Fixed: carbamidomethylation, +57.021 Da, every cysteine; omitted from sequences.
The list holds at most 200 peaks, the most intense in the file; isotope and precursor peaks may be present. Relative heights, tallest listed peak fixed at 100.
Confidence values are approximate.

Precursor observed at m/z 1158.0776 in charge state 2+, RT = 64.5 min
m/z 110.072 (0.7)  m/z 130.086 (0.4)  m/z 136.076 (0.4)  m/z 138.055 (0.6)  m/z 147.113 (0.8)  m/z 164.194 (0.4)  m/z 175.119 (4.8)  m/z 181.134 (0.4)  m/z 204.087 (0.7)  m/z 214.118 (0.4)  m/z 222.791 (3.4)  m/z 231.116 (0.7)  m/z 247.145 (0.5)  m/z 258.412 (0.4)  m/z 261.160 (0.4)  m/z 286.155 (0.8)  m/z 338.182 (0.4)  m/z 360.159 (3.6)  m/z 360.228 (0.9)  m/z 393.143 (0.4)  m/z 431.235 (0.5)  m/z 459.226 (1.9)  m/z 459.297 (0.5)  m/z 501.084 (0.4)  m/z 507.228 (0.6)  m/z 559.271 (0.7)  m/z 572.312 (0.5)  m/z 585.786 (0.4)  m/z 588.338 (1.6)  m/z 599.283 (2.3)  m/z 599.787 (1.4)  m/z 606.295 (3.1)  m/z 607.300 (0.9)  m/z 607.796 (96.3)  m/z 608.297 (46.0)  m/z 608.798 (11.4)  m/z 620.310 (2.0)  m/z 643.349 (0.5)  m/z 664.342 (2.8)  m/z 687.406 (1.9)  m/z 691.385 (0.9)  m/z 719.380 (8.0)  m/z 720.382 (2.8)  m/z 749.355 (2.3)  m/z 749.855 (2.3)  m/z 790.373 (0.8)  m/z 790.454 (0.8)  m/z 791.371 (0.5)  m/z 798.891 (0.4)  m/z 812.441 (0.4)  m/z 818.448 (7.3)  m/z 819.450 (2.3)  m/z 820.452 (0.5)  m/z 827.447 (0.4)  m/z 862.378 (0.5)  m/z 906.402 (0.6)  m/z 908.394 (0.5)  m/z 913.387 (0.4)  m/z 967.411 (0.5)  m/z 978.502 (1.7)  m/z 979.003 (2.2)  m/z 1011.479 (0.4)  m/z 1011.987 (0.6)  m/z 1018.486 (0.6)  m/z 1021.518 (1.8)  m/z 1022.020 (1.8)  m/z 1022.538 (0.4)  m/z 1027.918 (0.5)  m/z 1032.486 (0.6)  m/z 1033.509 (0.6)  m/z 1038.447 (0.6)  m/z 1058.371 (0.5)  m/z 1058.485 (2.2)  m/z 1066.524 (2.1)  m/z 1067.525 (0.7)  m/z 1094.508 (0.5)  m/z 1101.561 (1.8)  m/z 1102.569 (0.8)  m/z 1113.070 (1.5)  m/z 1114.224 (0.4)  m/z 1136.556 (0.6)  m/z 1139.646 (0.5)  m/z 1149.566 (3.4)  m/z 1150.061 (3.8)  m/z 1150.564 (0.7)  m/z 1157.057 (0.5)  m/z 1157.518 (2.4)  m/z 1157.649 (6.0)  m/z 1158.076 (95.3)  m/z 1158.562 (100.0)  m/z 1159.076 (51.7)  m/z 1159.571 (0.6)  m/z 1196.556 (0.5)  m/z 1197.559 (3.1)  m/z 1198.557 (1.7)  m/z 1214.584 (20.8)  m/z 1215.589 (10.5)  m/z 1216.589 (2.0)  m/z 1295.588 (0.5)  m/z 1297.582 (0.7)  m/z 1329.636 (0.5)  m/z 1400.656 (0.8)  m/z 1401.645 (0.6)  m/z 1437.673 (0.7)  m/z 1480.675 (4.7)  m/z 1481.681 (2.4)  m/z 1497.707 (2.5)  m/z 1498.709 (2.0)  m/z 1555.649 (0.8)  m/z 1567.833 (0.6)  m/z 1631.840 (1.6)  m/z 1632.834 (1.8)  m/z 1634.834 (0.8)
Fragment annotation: 175.119: y1 +R | 338.182: y2 +Y | 664.342: y5 +PTQ | 1214.584: y9 | 607.796: y9++ | 1400.656: y11 +AD | 1497.707: y12 +P | 749.355: y12++ | 798.891: y13++ +V | 978.502: y16++ +VFL | 231.116: b2 +VM | 360.159: b3 +E | 459.226: b4 +V | 606.295: b5 +F | 719.380: b6 +L | 818.448: b7 +V | 1101.561: b10 +PAD | 1197.559: y9-NH3 | 599.283: y9-NH3++ | 1480.675: y12-NH3 | 790.373: y13-NH3++ | 431.235: a4 | 691.385: a6 | 790.454: a7 | 1149.566: p-NH3++ | 1158.076: p++ | 247.145: internal VF | 261.160: internal FL | 360.228: internal VFL | 459.297: internal VFLV | 507.228: internal MEVF | 110.072: immonium H | 136.076: immonium Y | 599.787: y9-NH3++ isotope | 607.300: b5 isotope | 608.297: y9++ isotope | 608.798: y9++ 2nd isotope | 720.382: b6 isotope | 749.855: y12++ isotope | 819.450: b7 isotope | 820.452: b7 2nd isotope | 979.003: y16++ isotope | 1102.569: b10 isotope | 1150.061: p-NH3++ isotope | 1150.564: p-NH3++ 2nd isotope | 1198.557: y9-NH3 isotope | 1215.589: y9 isotope | 1216.589: y9 2nd isotope | 1481.681: y12-NH3 isotope | 1498.709: y12 isotope
ID: VMEVFLVPADPHCRPTQYR (prob. 90%)
Modified residues: only the fixed ones | Elemental formula: C103H159N29O28S2 | Matched intensity: 64% | From protein: Ubiquitin carboxyl-terminal hydrolase 4 (USP4, Q13107) | Position in protein: 488-506 | Protein's organism: Homo sapiens | Neutral mass: 2314.141 Da | Stretches of unproven order: V1-M2, A9-D10, P11-R14, P15-Q17

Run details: The sample material stems from Homo sapiens. Sample details: material: bladder tissue; method: LC-MS/MS, Q Exactive HF. Proteins were digested with trypsin. Fragmentation: HCD.